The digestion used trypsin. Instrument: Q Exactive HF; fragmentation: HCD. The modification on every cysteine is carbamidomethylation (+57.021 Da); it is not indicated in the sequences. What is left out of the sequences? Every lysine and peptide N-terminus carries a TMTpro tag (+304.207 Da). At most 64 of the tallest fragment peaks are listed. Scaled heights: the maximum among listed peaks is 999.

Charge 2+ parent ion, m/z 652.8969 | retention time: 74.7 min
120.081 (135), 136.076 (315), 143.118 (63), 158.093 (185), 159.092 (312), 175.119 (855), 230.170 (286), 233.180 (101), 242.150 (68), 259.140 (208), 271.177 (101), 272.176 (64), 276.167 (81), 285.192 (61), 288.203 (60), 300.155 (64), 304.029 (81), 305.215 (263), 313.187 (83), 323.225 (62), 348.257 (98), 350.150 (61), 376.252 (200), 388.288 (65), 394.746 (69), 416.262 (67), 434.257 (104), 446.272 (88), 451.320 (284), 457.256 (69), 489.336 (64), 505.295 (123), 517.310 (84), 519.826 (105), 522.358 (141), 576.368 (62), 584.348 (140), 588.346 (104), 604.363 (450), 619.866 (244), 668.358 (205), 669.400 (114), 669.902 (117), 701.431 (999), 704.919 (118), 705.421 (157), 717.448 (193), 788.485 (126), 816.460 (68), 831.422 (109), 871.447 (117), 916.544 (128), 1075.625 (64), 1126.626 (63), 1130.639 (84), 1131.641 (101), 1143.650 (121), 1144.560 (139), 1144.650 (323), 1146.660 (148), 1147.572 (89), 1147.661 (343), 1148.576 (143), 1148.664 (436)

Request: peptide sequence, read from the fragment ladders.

Precursor: m/z 652.8969; charge: 2+; neutral mass: 1303.779 Da.

y ladder, starting at 19.018 for water plus a proton, read from the C-terminus:
y1 175.119: +156.101 = R
y2 276.167: +101.048 = T
y4 446.272: +170.105 = possibly A + V, or G + L/I (order not shown)
y5 517.310: +71.038 = A
y6 588.346: +71.036 = A
y7 701.431: +113.085 = L/I
y8 816.460: +115.029 = D
Last y ion to MH+: 488.33 = possibly A + L/I, after taking off the terminal +304.21 (order not shown)

b ions in order from the N-terminus, measured from a proton (1.007):
b1 376.252: +375.245 = A with the terminal +304.21
b2 489.336: +113.084 = L/I
b3 604.363: +115.027 = D
b4 717.448: +113.085 = L/I
b5 788.485: +71.037 = A
b 916.544: +128.059 = possibly Q, or A + G (order not shown)
Gap between the last b ion and the whole peptide (MH+, less water): 370.23 = a gap of unknown composition

From b 916.544, y 446.272 and the neutral mass: 57.02 = G
From b 916.544, y 276.167 and the neutral mass: 113.08 = L/I

The matched peptide reads ALDIAAGITR and has a calculated mass of 1303.778 Da. The masses do not tell L from I, so that choice is not read from the ladders.

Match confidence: 99%
Fragment matches: 158.093 [y1-NH3]; 175.119 [y1]; 242.150 [int(AGI)]; 259.140 [y2-NH3]; 276.167 [y2]; 300.155 [int(DIA)]; 305.215 [cleaved tag]; 313.187 [int(IAAG)]; 348.257 [a1]; 376.252 [b1]; 446.272 [y4]; 489.336 [b2]; 517.310 [y5]; 576.368 [a3]; 588.346 [y6]; 604.363 [b3]; 701.431 [y7]; 717.448 [b4]; 788.485 [b5]; 816.460 [y8]; 916.544 [b7]